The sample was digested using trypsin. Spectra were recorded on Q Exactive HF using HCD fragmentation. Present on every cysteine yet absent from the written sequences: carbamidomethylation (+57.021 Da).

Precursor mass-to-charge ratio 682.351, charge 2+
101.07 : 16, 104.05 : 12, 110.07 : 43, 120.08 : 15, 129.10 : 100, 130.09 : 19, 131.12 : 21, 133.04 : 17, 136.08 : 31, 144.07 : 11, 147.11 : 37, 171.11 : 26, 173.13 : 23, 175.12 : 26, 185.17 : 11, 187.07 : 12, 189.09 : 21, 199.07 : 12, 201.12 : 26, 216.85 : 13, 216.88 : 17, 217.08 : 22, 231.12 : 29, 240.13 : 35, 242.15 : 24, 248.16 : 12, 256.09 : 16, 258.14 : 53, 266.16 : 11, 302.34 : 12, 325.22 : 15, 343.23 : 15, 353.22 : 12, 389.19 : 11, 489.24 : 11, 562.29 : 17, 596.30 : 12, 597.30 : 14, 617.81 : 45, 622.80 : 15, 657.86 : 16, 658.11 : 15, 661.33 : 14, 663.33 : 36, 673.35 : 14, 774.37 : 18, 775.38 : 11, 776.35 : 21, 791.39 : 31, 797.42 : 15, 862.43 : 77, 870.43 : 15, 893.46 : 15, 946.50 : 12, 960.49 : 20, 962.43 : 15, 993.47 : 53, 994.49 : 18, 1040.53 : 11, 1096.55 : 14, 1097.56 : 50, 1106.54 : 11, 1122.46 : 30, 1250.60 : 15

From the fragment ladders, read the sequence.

A precursor at m/z 682.351 with charge 2+ means a neutral mass of 1362.687 Da.

Beginning at water plus a proton (19.018), read the y ions from the C-terminus:
y1 147.11: +128.09 = K
y? 562.29: +415.18 = a gap, not read here
y? 663.33: +101.04 = T
y? 791.39: +128.06 = Q
y? 862.43: +71.04 = A
y? 993.47: +131.04 = M
y? 1106.54: +113.07 = L/I
y? 1250.60: +144.06 = a gap that may be G + S (this step gives no order)
From the last y ion to the whole peptide (MH+): 113.09 = L/I

b ladder from the N-terminus, baseline proton = 1.007:
b2 171.11: +170.10 = a gap that may be A + V, or G + L/I (this step gives no order)
b3 258.14: +87.03 = S

Joining the ladders at b 171.11 and y 1250.60: 57.01 = G

Together the steps give LGSLMAQT{415.18}K, with each open stretch written as its mass. L stands for leucine or isoleucine, which have the same mass.

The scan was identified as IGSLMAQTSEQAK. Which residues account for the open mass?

415.18 Da is SEQA, whose residues add up to 415.170.
Calculated mass 1362.681 Da; observed 1362.687 Da.

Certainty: fairly high, 90%
Peak identities:
129.10 → y_1-H2O
862.43 → y_8
258.14 → b_3
993.47 → y_9
147.11 → y_1
663.33 → y_6
240.13 → b_3-H2O
791.39 → y_7
201.12 → y_2-NH3
171.11 → b_2
130.09 → y_1-NH3
774.37 → y_7-NH3
562.29 → y_5
101.07 → imm(Q)
1250.60 → y_12
597.30 → y_11^2
673.35 → prec-H2O^2
104.05 → imm(M)
353.22 → b_4-H2O
1106.54 → y_10
389.19 → internal-GSLM